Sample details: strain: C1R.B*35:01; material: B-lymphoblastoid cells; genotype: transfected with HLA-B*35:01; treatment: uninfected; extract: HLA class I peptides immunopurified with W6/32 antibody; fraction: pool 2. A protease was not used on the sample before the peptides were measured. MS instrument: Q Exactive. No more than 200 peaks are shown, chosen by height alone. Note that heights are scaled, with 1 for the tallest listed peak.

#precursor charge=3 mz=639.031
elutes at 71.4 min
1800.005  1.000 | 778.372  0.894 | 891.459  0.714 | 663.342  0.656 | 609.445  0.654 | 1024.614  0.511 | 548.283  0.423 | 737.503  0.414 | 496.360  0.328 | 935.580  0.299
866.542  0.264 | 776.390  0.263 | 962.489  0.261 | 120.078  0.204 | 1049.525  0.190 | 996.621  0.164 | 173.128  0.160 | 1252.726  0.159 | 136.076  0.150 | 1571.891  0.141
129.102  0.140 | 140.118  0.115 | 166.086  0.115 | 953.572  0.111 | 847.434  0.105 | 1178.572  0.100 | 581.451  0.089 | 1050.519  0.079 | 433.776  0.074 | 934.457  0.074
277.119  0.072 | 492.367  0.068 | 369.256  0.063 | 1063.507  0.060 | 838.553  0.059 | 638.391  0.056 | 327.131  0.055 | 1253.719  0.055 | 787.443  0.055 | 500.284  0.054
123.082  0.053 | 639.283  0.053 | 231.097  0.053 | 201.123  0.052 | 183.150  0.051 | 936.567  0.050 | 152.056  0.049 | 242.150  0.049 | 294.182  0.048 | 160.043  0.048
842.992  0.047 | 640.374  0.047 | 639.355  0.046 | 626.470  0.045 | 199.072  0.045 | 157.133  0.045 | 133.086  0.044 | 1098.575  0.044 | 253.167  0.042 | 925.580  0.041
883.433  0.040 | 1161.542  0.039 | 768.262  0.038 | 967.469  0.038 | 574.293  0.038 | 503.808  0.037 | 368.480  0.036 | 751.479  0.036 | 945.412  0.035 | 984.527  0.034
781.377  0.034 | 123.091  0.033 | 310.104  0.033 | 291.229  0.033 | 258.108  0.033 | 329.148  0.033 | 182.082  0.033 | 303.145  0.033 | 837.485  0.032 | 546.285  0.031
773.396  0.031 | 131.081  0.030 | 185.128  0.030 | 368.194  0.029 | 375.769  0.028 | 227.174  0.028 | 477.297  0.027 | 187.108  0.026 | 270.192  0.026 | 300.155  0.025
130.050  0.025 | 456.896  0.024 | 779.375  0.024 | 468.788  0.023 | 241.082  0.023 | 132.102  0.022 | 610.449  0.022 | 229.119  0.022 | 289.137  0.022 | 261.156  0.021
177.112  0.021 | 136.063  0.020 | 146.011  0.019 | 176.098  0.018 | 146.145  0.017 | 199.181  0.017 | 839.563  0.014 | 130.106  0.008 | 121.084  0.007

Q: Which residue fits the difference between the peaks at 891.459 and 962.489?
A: A residue mass of 71.037, that of alanine (A), matches the observed gap of 71.030.

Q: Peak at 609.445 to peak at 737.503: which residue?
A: The residue mass of glutamine (Q) is 128.059, which matches the gap of 128.058.

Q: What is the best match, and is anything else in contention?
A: IRIIIQESALDYRLDP, 99%

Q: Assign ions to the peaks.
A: 136.08 Imm-Y | 157.13 internal-AL-CO | 185.13 internal-AL | 199.18 internal-II-CO | 201.12 internal-LD-CO | 227.17 internal-II | 229.12 internal-LD | 231.10 y2 | 242.15 internal-IQ | 253.17 b2-NH3 | 258.11 internal-QE | 270.19 b2 | 300.16 internal-ALD | 369.26 b6(2+) | 433.78 b7(2+) | 477.30 b8(2+) | 496.36 b4 | 500.28 y4 | 503.81 b9-H2O(2+) | 548.28 internal-LDYR | 581.45 a5 | 609.45 b5 | 610.45 b5 isotope | 663.34 y5 | 737.50 b6 | 778.37 y6 | 779.38 y6 isotope | 838.55 a7 | 839.56 a7 isotope | 842.99 b14(2+) | 866.54 b7 | 891.46 y7 | 925.58 a8 | 935.58 b8-H2O | 953.57 b8 | 962.49 y8 | 996.62 a9 | 1024.61 b9 | 1049.53 y9 | 1161.54 y10-NH3 | 1178.57 y10 | 1252.73 b11 | 1253.72 b11 isotope | 1571.89 b13 | 1800.01 b15

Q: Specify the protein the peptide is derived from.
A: Golgi apparatus protein 1 (GLG1, Q92896), residues 988 to 1003.

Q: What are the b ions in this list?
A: b2, b4, b5, b6, b7, b8, b9, b11, b13, b14 and b15.